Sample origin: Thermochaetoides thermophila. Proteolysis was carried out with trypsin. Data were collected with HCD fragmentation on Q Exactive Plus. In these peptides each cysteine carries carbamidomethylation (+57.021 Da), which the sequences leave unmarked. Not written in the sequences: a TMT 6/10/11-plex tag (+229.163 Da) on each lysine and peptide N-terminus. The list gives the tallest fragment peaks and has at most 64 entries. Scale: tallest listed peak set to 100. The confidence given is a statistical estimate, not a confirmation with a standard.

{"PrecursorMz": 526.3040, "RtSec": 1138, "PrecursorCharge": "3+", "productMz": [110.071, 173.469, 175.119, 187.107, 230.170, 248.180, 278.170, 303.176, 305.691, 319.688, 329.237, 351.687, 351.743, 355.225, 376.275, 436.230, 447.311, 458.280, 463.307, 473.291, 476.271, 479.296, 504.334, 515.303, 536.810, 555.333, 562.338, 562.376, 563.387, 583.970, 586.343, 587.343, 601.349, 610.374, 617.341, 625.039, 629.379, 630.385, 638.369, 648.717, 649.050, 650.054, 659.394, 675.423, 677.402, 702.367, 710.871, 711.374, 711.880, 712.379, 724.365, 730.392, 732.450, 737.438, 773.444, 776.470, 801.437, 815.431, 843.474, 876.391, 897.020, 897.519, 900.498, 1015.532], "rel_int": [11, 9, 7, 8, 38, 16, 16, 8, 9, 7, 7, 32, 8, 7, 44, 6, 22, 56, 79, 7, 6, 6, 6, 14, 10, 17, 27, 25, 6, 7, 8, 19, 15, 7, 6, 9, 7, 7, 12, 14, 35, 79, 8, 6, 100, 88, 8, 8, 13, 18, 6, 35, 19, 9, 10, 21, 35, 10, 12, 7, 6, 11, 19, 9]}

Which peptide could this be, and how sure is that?
VEPM[Oxidation]VVDVSK, probability 0.99

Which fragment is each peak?
376.28 → y(1)
463.31 → y(2)
562.38 → y(3)
677.40 → y(4)
776.47 → y(5)
329.24 → b(1)
458.28 → b(2)
555.33 → b(3)
702.37 → b(4)
801.44 → b(5)
900.50 → b(6)
1015.53 → b(7)
659.39 → y(4)-18
638.37 → b(4)-64
737.44 → b(5)-64
773.44 → a(5)
187.11 → int. VS
230.17 → whole tag

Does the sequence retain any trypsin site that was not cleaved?
The peptide contains none.